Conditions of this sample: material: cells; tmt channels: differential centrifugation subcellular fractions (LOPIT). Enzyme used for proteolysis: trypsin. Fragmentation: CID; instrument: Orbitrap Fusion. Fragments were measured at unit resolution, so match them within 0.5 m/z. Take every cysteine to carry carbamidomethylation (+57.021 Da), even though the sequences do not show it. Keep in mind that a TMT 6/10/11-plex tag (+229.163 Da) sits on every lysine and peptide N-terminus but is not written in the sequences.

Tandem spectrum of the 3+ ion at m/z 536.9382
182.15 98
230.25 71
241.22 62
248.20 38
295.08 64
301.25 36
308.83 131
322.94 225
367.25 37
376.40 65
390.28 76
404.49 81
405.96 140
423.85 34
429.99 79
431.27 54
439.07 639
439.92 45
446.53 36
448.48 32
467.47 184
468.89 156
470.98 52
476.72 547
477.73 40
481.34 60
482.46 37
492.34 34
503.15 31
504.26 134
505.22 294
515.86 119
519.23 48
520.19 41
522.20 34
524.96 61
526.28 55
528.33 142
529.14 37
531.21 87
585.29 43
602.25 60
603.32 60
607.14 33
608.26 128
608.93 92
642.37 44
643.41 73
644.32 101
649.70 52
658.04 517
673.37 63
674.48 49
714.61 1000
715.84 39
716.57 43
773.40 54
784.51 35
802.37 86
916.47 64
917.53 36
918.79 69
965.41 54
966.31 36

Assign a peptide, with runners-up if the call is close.
HNYYEAAHVIY, probability 99%

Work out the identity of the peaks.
[(182.15, "y1+"), (295.08, "y2+"), (322.94, "b3++"), (367.25, "b1+"), (404.49, "b4++"), (405.96, "b8+++"), (439.07, "b9+++"), (468.89, "b5++"), (476.72, "b10+++"), (481.34, "b2+"), (504.26, "b6++"), (602.25, "y5+"), (608.26, "b8++"), (644.32, "b3+"), (658.04, "b9++"), (673.37, "y6+"), (714.61, "b10++"), (802.37, "y7+"), (965.41, "y8+"), (966.31, "y8+ isotope")]

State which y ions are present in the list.
y1, y2, y5, y6, y7 and y8.